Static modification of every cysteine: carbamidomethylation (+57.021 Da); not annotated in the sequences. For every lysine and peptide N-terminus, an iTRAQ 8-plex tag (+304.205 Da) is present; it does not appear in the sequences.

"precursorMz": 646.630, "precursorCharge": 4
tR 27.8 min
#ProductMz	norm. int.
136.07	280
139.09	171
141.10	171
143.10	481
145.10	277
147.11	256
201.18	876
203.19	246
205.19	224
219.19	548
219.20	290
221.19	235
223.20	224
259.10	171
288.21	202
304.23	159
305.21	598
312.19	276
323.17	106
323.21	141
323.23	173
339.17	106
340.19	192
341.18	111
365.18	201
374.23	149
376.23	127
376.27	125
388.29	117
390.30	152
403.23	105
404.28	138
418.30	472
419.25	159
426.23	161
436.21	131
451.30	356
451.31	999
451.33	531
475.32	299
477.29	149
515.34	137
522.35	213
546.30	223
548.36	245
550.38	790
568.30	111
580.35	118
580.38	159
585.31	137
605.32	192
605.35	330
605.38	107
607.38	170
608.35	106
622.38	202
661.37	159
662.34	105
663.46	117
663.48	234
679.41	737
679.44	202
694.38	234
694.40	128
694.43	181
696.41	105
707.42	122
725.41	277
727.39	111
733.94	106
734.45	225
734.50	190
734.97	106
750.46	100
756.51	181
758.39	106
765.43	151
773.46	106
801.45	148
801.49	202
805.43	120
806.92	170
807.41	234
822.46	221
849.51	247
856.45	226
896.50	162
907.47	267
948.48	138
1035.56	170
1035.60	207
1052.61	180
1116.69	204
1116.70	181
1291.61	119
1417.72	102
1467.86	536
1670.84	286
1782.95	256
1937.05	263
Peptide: LGFGLGADKPPTSALVK 0.99
Chemical formula: C98[13C]21H199N28[15N]3O31
Monoisotopic mass: 2582.5564 Da
Intensity explained: 24%
Bonds covered: 11 of 16
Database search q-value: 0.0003
Observed mass: 2582.491 Da
What each peak is: 451.31 (y1 +K), 550.38 (y2 +V), 663.48 (y3 +L), 734.50 (y4 +A), 1116.70 (y8), 418.30 (b1 +L), 475.32 (b2 +G), 622.38 (b3 +F), 679.41 (b4 +G), 849.51 (b6 +LG), 1035.56 (b8 +AD), 1467.86 (b9 +K), 734.45 (b9++), 390.30 (a1)

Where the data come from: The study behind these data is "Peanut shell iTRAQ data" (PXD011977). The sample comes from Arachis hypogaea. Sample conditions: run type: fraction series; material: shell; extract: high-pH reversed-phase peptide fraction; itraq channels: mixed treatment conditions. Enzyme used for proteolysis: trypsin. Acquired on TripleTOF 5600.